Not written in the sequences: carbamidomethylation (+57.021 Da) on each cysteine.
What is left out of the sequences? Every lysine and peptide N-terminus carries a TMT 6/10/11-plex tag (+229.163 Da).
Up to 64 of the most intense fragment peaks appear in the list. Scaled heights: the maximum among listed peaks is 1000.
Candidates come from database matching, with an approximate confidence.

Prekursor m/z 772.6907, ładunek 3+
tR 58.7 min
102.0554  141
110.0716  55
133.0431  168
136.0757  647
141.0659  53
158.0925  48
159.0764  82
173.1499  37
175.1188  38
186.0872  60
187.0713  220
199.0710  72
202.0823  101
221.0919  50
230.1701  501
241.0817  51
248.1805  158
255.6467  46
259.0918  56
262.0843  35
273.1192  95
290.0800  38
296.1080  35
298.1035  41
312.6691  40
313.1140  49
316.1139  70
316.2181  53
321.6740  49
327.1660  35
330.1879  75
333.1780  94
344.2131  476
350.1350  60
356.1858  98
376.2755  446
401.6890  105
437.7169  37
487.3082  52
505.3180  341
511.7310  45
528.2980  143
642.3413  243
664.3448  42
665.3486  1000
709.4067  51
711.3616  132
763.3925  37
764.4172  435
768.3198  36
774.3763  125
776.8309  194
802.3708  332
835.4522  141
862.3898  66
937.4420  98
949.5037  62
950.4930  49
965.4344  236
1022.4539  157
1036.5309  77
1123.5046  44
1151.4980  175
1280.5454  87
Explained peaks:
ion	m/z
imm. E	102.0554
imm. C(cam)	133.0431
imm. Y	136.0757
internal-NA-CO	158.0925
internal-GE-CO	159.0764
internal-NA	186.0872
internal-GE	187.0713
internal-SN	202.0823
internal-YG	221.0919
cleaved tag	230.1701
internal-EE-H2O	241.0817
internal-EE	259.0918
internal-CE-CO	262.0843
internal-SNA	273.1192
internal-CE	290.0800
internal-GEE-H2O	298.1035
internal-GEE	316.1139
a1	316.2181
y3++	333.1780
b1	344.2131
internal-YGE	350.1350
y1	376.2755
y2-H2O	487.3082
y2	505.3180
b3	528.2980
b4	642.3413
y3	665.3486
y4	764.4172
a5	774.3763
b5	802.3708
y5	835.4522
a6	937.4420
y6	949.5037
b6	965.4344
b7	1022.4539
y7	1036.5309
a8	1123.5046
b8	1151.4980
b9	1280.5454
Candidate sequences: {"NPSNCYGEESNAVCEK": 0.99}
Modifications: only the fixed ones | Chemical formula: C89[13C]8H152N24[15N]2O35S2 | Monoisotopic mass: 2315.0564 Da | Precursor error: -2.6 ppm | Share of listed intensity explained: 82% | Protein: Alpha-2-macroglobulin (A2M, Q7SIH1) | Order taken from the database: P2-S3

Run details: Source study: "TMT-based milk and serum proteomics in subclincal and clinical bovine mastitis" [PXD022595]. This sample is of Bos taurus origin. Digested with trypsin. Spectra from Q Exactive.